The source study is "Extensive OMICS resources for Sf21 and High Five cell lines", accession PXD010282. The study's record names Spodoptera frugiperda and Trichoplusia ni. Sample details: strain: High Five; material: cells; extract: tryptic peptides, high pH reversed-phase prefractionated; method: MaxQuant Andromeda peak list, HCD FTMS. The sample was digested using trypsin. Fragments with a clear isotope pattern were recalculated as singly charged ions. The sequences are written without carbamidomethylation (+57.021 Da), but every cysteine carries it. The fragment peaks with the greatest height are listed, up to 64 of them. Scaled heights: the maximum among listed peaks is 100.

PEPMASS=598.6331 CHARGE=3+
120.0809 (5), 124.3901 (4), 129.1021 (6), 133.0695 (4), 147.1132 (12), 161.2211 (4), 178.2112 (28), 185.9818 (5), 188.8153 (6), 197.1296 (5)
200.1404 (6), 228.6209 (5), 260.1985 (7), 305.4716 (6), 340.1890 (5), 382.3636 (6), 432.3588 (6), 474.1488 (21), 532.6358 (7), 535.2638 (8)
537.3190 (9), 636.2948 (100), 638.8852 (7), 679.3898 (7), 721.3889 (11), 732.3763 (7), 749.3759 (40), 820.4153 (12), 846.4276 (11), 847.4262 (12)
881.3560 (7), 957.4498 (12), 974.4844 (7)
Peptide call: RFCTAIAQNDEDILK
Posterior probability: 99%
Chemical formula: C76H124N22O26S
Monoisotopic mass: 1792.8778 Da
Backbone bonds with an ion: 7 of 14
From protein: DNA-directed RNA polymerase subunit (LOC113498815, A0A7E5W2L6)
Protein positions: 255-269
Species: Trichoplusia ni
Ions assigned: 120.0809 -> imm F, 129.1021 -> y1-18, 147.1132 -> y1, 260.1985 -> y2, 474.1488 -> int. NDED, 636.2948 -> b5, 721.3889 -> a6, 732.3763 -> y6, 749.3759 -> b6, 820.4153 -> b7, 846.4276 -> y7, 847.4262 -> y7 isotope, 957.4498 -> y8-17, 974.4844 -> y8